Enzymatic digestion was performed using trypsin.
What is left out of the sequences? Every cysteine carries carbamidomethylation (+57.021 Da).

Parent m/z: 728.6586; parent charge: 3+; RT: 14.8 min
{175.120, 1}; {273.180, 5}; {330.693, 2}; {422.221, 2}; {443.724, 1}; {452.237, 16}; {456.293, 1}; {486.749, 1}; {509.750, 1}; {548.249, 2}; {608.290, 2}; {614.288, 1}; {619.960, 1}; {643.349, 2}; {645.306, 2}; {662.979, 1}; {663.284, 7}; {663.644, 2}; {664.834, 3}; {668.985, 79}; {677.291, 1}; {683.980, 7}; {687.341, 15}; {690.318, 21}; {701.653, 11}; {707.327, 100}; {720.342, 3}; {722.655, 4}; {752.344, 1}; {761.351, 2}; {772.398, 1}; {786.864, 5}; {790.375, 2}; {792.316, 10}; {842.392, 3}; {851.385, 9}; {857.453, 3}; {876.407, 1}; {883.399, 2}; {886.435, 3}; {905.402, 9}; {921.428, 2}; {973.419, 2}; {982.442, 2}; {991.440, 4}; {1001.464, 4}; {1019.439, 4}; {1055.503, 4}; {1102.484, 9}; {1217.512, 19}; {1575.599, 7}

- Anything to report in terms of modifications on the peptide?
  Yes, specifically oxidation on M9.

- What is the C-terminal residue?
  R, that is, arginine.

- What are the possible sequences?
  DFREDELNM[+15.9949]DNEDRLTR - 0.99

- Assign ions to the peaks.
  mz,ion
175.120,y1
273.180,y4^2
330.693,y5^2
443.724,y7-17^2
452.237,y7^2
509.750,y8^2
548.249,b4
643.349,y5-17
663.284,b5
690.318,y16^3
707.327,precursor-64^3
722.655,precursor-18^3
752.344,y12-18^2
761.351,y12^2
772.398,y6-17
792.316,b6
851.385,y14-64^2
883.399,y14^2
886.435,y7-17
905.402,b7
1001.464,y8-17
1019.439,b8
1102.484,b9-64
1217.512,b10-64